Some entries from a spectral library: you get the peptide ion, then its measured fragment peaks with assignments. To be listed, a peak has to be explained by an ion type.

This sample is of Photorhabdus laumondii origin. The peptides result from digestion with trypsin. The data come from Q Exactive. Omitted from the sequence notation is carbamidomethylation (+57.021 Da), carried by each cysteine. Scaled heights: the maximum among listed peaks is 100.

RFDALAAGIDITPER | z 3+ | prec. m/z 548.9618
120.0812(10) [imm. F]
143.1181(19) [internal GI-CO]
171.1129(9) [internal GI]
175.1192(21) [y1]
201.1079(5) [y3²⁺]
201.1238(12) [internal ID-CO]
229.1185(9) [internal ID]
286.1389(10) [internal GID]
337.6857(8) [b6²⁺]
357.1775(7) [y6-NH3²⁺]
373.2046(8) [b7²⁺]
384.1879(14) [y3-NH3]
401.2152(37) [y3]
419.2039(7) [b3]
490.2408(17) [b4]
502.2624(50) [y4]
575.3307(5) [a5]
603.3253(30) [b5]
615.3463(44) [y5]
646.3681(9) [a6]
674.3626(57) [b6]
717.4041(8) [a7]
730.3723(100) [y6]
745.3997(23) [b7]
774.4263(8) [a8]
802.4207(86) [b8]
843.4581(9) [y7]
900.4804(17) [y8]
971.5173(5) [y9]
1030.5323(23) [b10]
Confidence: 99%

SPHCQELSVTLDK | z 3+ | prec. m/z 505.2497
110.0718(12) [imm. H]
129.1026(13) [y1-H2O]
130.0866(8) [y1-NH3]
147.1131(21) [y1]
157.0972(5) [a2]
159.1130(22) [internal SV-CO]
173.1288(7) [internal LS-CO]
185.0921(5) [b2]
187.1082(14) [internal SV]
187.1444(10) [internal TL-CO]
197.1286(5) [internal TL-H2O]
201.1236(11) [internal LS]
215.1395(9) [internal TL]
235.1197(8) [internal PH]
244.1287(7) [y2-H2O]
262.1400(50) [y2]
270.1448(10) [internal SVT-H2O]
288.1544(15) [internal SVT]
298.0968(13) [internal HC]
304.1418(10) [b3-H2O]
305.6243(9) [b5²⁺]
322.1516(8) [b3]
330.1662(15) [internal ELS]
361.1393(6) [b6-H2O²⁺]
361.6324(18) [b6-NH3²⁺]
370.1454(28) [b6²⁺]
375.2242(27) [y3]
401.2397(4) [internal LSVT]
426.1555(9) [internal HCQ]
476.2722(70) [y4]
482.1819(6) [b4]
555.1987(32) [internal HCQE]
575.3408(29) [y5]
610.2408(17) [b5]
644.3627(5) [y6-H2O]
652.2505(7) [internal PHCQE]
662.3729(100) [y6]
711.2878(5) [a6]
721.2744(6) [b6-H2O]
722.2615(6) [b6-NH3]
739.2833(46) [b6]
775.4568(20) [y7]
852.3647(6) [b7]
921.3894(7) [b8-H2O]
939.3994(5) [b8]
Confidence: 99%

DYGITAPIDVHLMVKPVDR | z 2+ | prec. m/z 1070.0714
175.1191(32) [y1]
215.1392(3) [internal IT]
251.1026(11) [a2]
254.1501(6) [internal GIT-H2O]
272.1605(6) [internal GIT]
279.0977(14) [b2]
290.1455(3) [y2]
326.1710(9) [internal PID]
334.1767(3) [internal YGI]
336.1193(55) [b3]
421.2084(11) [a4]
425.2400(4) [internal PIDV]
449.2032(9) [b4]
486.2676(49) [y4]
532.2404(10) [b5-H2O]
550.2516(13) [b5]
562.2991(4) [internal PIDVH]
593.2933(6) [a6]
597.3454(7) [y10²⁺]
603.2774(17) [b6-H2O]
614.3627(28) [y5]
621.2883(21) [b6]
654.8590(4) [y11²⁺]
675.3845(4) [internal PIDVHL]
713.4309(13) [y6]
759.9271(54) [y13²⁺]
795.4462(21) [y14²⁺]
844.4716(27) [y7]
845.9694(21) [y15²⁺]
846.4716(27) [y15²⁺+i]
902.5151(4) [y16²⁺]
931.0230(8) [y17²⁺]
931.5242(11) [y17²⁺+i]
957.5568(19) [y8]
1012.5576(11) [y18²⁺]
1061.0670(8) [p-H2O²⁺]
1061.5643(15) [p-NH3²⁺]
1094.6155(31) [y9]
1182.5820(8) [b11]
1193.6841(28) [y10]
1295.6670(9) [b12]
1308.7095(14) [y11]
1421.7953(6) [y12]
1426.7124(7) [b13]
1497.7637(5) [a14]
1501.8295(4) [y13-NH3]
1518.8478(100) [y13]
1525.7736(9) [b14]
1589.8879(18) [y14]
1653.8680(8) [b15]
1690.9364(28) [y15]
Confidence: 99%

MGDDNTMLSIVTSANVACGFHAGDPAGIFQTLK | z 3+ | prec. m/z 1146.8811
304.0959(6) [b3]
361.2450(12) [y3]
419.1226(12) [b4]
489.3045(8) [y4]
533.1650(9) [b5]
616.2020(15) [b6-H2O]
617.1894(21) [b6-NH3]
634.2136(17) [b6]
636.3723(22) [y5]
748.2262(20) [b7-NH3]
765.2516(10) [b7]
806.4811(9) [y7]
859.9216(6) [y16²⁺]
860.3275(7) [b8-H2O]
861.3102(17) [b8-NH3]
878.3334(9) [b8]
895.4404(11) [y17²⁺]
944.9749(6) [y18²⁺]
947.3582(13) [b9-H2O]
965.3683(6) [b9]
974.5687(100) [y9]
1001.9964(12) [y19²⁺]
1037.5151(13) [y20²⁺]
1060.4431(11) [b10-H2O]
1081.0323(22) [y21²⁺]
1131.5549(48) [y22²⁺]
1172.5802(7) [y23-NH3²⁺]
1181.0903(54) [y23²⁺]
1217.6577(23) [y12]
1237.6390(25) [y24²⁺]
1281.1587(56) [y25²⁺]
1337.6959(35) [y26²⁺]
1354.7133(20) [y13]
1403.2102(17) [y27²⁺]
1453.7338(6) [y28²⁺]
1558.8063(11) [y15]
1700.8167(9) [y16-H2O]
1718.8395(12) [y16]
1789.8740(20) [y17]
2002.9783(6) [y19]
Confidence: 99%

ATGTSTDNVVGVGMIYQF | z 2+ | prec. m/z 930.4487
136.0760(100) [imm. Y]
166.0866(12) [y1]
214.1192(8) [internal GVG]
276.1346(72) [y2-H2O]
277.1173(57) [y2-NH3]
294.1454(51) [y2]
302.1539(23) [internal GMI]
345.1606(8) [internal GVGM]
405.2119(13) [internal IYQ]
440.1808(23) [y3-NH3]
457.2092(36) [y3]
465.2165(10) [internal GMIY]
731.2932(7) [b8-NH3]
748.3164(8) [b8]
829.3693(18) [b9-H2O]
830.3624(16) [b9-NH3]
847.3808(28) [b9]
914.4431(9) [y8]
928.4429(12) [b10-H2O]
946.4471(13) [b10]
985.4589(9) [b11-H2O]
1003.4601(13) [b11]
1013.5117(8) [y9]
1084.5266(11) [b12-H2O]
1102.5419(14) [b12]
1141.5471(9) [b13-H2O]
1159.5607(20) [b13]
1273.5883(8) [b14-NH3]
1290.6013(14) [b14]
Confidence: 98%